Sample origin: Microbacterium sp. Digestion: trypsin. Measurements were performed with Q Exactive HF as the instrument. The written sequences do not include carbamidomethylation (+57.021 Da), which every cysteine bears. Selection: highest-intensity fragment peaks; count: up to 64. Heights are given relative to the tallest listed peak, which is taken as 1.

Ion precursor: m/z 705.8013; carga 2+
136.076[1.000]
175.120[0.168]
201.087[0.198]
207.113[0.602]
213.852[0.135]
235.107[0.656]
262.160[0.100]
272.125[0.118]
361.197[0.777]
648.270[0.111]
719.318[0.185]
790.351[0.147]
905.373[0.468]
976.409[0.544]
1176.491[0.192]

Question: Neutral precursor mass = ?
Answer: A neutral mass of 1409.588 Da follows from (m/z − 1.00728) × 2.

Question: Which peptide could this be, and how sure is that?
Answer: YAAEADAAGDDWR (prob. 99%)

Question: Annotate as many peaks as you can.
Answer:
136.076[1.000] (imm(Y))
175.120[0.168] (y1)
201.087[0.198] (int. AE)
207.113[0.602] (a2)
213.852[0.135] (n/a)
235.107[0.656] (b2)
262.160[0.100] (n/a)
272.125[0.118] (int. AAE)
361.197[0.777] (y2)
648.270[0.111] (y5)
719.318[0.185] (y6)
790.351[0.147] (y7)
905.373[0.468] (y8)
976.409[0.544] (y9)
1176.491[0.192] (y11)

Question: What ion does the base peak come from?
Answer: Peak m/z 136.076 -> imm(Y): the immonium ion of tyrosine.

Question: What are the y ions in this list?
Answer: y1, y2, y5, y6, y7, y8, y9 and y11.

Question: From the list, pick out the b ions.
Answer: b2.